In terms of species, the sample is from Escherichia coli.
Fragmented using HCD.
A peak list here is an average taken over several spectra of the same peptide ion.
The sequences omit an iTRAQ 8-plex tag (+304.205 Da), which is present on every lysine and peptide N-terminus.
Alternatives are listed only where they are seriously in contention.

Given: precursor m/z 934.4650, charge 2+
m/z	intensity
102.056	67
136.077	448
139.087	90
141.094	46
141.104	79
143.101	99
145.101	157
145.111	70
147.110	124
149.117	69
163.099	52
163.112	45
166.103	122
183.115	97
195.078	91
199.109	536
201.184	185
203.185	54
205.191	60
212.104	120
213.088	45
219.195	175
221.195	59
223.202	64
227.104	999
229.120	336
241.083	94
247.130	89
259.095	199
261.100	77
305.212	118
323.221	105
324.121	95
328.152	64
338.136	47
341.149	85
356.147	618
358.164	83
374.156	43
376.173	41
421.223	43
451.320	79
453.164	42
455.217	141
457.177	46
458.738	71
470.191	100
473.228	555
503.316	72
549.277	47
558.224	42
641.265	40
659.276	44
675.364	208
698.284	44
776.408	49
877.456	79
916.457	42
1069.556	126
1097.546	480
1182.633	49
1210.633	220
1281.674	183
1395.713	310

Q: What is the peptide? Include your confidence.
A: PTGDTTGYLANPEEV
How sure: very strong

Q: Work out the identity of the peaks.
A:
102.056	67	immonium E
136.077	448	immonium Y
139.087	90	?
141.094	46	?
141.104	79	?
143.101	99	?
145.101	157	?
145.111	70	?
147.110	124	?
149.117	69	?
163.099	52	?
163.112	45	?
166.103	122	?
183.115	97	?
195.078	91	?
199.109	536	?
201.184	185	?
203.185	54	?
205.191	60	?
212.104	120	?
213.088	45	?
219.195	175	?
221.195	59	?
223.202	64	?
227.104	999	?
229.120	336	y2-H2O
241.083	94	?
247.130	89	y2
259.095	199	?
261.100	77	?
305.212	118	intact tag
323.221	105	?
324.121	95	?
328.152	64	?
338.136	47	internal PEE-H2O
341.149	85	internal NPE
356.147	618	internal PEE
358.164	83	y3-H2O
374.156	43	?
376.173	41	y3
421.223	43	?
451.320	79	?
453.164	42	?
455.217	141	y4-H2O
457.177	46	?
458.738	71	?
470.191	100	internal NPEE
473.228	555	y4
503.316	72	b2
549.277	47	?
558.224	42	?
641.265	40	?
659.276	44	?
675.364	208	b4
698.284	44	?
776.408	49	b5
877.456	79	b6
916.457	42	?
1069.556	126	a8
1097.546	480	b8
1182.633	49	a9
1210.633	220	b9
1281.674	183	b10
1395.713	310	b11

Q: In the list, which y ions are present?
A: y2, y3 and y4.

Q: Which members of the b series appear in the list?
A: b2, b4, b5, b6, b8, b9, b10 and b11.